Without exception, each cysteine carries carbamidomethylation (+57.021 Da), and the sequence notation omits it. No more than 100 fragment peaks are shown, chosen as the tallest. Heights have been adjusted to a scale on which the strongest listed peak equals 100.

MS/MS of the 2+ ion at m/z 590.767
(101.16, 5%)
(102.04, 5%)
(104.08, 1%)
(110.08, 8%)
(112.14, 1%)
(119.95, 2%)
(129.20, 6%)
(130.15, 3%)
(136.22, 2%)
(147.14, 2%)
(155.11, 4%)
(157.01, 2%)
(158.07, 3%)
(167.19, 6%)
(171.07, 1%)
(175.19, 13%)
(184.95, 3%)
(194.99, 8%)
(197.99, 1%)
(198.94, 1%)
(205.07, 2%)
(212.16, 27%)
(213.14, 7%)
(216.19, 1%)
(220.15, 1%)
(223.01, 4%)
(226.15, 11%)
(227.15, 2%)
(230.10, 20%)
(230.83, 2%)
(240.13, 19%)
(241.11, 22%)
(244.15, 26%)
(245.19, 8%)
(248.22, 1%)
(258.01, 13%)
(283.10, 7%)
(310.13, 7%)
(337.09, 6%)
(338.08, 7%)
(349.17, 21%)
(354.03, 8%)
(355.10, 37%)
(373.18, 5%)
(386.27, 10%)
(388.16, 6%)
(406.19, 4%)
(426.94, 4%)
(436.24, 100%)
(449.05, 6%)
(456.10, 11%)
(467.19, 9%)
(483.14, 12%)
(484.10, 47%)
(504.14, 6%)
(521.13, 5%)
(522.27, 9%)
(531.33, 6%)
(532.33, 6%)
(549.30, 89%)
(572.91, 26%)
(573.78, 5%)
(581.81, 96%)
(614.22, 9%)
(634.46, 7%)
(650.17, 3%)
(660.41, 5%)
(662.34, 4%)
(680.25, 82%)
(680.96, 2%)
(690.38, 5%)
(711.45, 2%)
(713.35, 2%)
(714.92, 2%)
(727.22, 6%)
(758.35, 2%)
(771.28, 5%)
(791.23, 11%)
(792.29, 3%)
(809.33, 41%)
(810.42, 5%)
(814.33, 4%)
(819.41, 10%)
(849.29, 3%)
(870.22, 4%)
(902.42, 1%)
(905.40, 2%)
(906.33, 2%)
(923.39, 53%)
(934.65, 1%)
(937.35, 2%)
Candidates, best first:
  QENEMLSSSR | 0.99
Formula: C45H77N15O20S; Intensity explained: 69%; Bond coverage: 7 of 9; Measured neutral mass: 1179.519 Da; Stretches of unproven order: Q1-E2
Peak annotations: 175.19 is y1; 349.17 is y3; 436.24 is y4; 549.30 is y5; 680.25 is y6; 809.33 is y7; 923.39 is y8; 258.01 is b2; 158.07 is y1-NH3; 244.15 is y2-H2O; 531.33 is y5-H2O; 532.33 is y5-NH3; 662.34 is y6-H2O; 905.40 is y8-H2O; 240.13 is b2-H2O; 241.11 is b2-NH3; 354.03 is b3-H2O; 355.10 is b3-NH3; 483.14 is b4-H2O; 484.10 is b4-NH3; 614.22 is b5-H2O; 727.22 is b6-H2O; 814.33 is b7-H2O; 230.10 is a2; 581.81 is prec-H2O(2+); 810.42 is y7 13C

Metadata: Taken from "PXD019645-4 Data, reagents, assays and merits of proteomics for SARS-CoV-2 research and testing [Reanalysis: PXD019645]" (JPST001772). Protein cleavage by trypsin. Run on Orbitrap Fusion Lumos. MS2 resolution: low (0.5 m/z tolerance).